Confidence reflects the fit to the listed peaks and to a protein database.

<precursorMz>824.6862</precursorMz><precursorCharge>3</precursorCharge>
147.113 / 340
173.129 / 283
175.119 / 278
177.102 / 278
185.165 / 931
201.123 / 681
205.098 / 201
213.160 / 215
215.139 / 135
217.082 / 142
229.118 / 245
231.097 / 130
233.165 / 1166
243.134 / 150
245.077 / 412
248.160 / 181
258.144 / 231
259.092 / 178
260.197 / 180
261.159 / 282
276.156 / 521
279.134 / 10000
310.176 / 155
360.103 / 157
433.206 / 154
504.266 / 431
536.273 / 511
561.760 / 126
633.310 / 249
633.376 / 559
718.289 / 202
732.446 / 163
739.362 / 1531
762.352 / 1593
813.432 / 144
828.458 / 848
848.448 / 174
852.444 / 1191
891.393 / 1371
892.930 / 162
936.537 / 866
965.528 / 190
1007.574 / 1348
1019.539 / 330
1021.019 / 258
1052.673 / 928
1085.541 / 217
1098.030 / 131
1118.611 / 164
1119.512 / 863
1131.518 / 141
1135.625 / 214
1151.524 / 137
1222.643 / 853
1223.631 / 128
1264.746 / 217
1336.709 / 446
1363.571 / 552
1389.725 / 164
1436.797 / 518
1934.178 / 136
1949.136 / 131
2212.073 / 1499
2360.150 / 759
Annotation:
| m/z | ion |
|---|---|
| 147.113 | y1 |
| 177.102 | a2 |
| 205.098 | b2 |
| 258.144 | y2-H2O |
| 276.156 | y2 |
| 504.266 | y4 |
| 633.310 | y5 |
| 718.289 | b7-NH3 |
| 762.352 | y6 |
| 891.393 | y7 |
| 1119.512 | y9 |
| 1363.571 | y11 |
Sequences that fit: {"GFGVENMATAMDEDLEEELDEK": 0.90}
Calculated monoisotopic mass: 2471.0356 Da; Precursor mass error: +0.5 ppm; Source protein: E3 ubiquitin-protein ligase MYCBP2 (Mycbp2, Q7TPH6); Protein positions: 726-747; Species: Mus musculus

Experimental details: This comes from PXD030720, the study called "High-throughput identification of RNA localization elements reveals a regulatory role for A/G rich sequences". Organism of origin: Mus musculus. Enzyme: trypsin. Analysis was carried out on Q Exactive HF. Fragment peaks have been charge-reduced to 1+ wherever their charge could be determined.